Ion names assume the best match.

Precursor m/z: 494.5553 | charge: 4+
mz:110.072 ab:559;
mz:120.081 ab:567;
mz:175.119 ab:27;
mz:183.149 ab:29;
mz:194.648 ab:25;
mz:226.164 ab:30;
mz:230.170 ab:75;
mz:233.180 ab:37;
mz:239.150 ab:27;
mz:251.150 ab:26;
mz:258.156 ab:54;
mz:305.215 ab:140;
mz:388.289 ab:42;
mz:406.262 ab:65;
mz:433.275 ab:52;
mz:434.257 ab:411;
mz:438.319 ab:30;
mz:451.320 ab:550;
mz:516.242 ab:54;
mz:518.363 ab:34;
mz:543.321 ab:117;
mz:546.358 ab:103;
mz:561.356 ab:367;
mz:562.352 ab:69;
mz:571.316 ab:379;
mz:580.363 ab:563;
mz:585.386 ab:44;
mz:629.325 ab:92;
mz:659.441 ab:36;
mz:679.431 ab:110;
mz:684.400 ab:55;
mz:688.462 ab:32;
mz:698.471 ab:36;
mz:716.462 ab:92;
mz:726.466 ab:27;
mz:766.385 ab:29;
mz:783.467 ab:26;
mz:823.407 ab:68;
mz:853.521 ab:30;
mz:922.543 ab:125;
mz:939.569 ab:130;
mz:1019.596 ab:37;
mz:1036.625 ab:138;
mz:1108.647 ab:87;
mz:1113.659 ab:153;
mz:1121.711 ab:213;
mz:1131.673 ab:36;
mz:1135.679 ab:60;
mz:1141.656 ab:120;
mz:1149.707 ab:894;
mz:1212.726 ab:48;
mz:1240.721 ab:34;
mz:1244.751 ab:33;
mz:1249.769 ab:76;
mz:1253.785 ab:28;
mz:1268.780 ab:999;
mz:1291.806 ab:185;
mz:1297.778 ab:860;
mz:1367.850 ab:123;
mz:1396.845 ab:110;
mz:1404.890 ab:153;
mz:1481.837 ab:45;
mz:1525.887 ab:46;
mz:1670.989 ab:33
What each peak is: immonium H (110.07), immonium F (120.08), y1^2+ (226.16), internal-HL (251.15), cleaved tag (305.22), a1 (406.26), b1 (434.26), y1 (451.32), a2 (543.32), y2-H2O (562.35), b2 (571.32), y2 (580.36), y3 (679.43), b3 (684.40), b4 (783.47), b5-NH3 (922.54), b5 (939.57), b6-NH3 (1019.60), b6 (1036.63), a7 (1121.71), b7 (1149.71), y8 (1291.81), y9 (1404.89)
Call: [+304.2071]-EHLVRPLFVEK[+304.2071]
Conf.: firm
PTMs: a TMTpro tag on the N-terminus and a TMTpro tag on K11
Chemical formula: C80[13C]14H153N19[15N]4O22
Backbone bonds with an ion: 10 of 10
Order not shown by the fragments: none

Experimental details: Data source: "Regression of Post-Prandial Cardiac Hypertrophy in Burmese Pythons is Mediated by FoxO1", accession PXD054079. Biological source: Python bivittatus. Sample conditions: material: heart ventricle tissue; mixed: pooled feeding timepoints (TMT multiplex). Digested with trypsin. MS/MS acquired on Q Exactive HF-X. Peaks come from MaxQuant's processed lists, in which most multiply charged fragments are given as 1+.